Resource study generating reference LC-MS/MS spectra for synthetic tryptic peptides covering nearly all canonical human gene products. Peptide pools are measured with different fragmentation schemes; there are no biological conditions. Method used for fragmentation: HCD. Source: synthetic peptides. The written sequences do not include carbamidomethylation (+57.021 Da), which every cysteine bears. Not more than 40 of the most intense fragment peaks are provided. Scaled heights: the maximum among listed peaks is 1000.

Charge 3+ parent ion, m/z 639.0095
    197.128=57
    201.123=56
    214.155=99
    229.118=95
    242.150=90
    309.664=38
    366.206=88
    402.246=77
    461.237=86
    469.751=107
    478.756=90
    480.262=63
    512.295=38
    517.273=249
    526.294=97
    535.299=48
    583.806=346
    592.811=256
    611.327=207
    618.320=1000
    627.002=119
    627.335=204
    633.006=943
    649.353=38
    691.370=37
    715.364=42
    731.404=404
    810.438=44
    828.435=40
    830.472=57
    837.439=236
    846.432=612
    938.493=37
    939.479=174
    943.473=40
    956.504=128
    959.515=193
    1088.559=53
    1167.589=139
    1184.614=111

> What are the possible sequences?
* QILKNETELDITDNLR (99%)

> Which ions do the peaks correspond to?
y3 (402.246), y4 (517.273), y5 (618.320), y5++ (309.664), y6 (731.404), y6++ (366.206), y7 (846.432), y8 (959.515), y8++ (480.262), y9 (1088.559), y14++ (837.439), b2 (242.150), b8 (956.504), b8++ (478.756), b9++ (535.299), b10 (1184.614), b10++ (592.811), b11++ (649.353), b7-NH3 (810.438), b8-H2O (938.493), b8-NH3 (939.479), b8-H2O++ (469.751), b9-H2O++ (526.294), b10-NH3 (1167.589), b10-H2O++ (583.806), b12-NH3++ (691.370), a2 (214.155), precursor-H2O+++ (633.006), internal LD-CO (201.123), internal LD (229.118)

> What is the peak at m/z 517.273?
Peak at m/z 517.273, assigned y4: the last 4 residues (DNLR), charge 1+.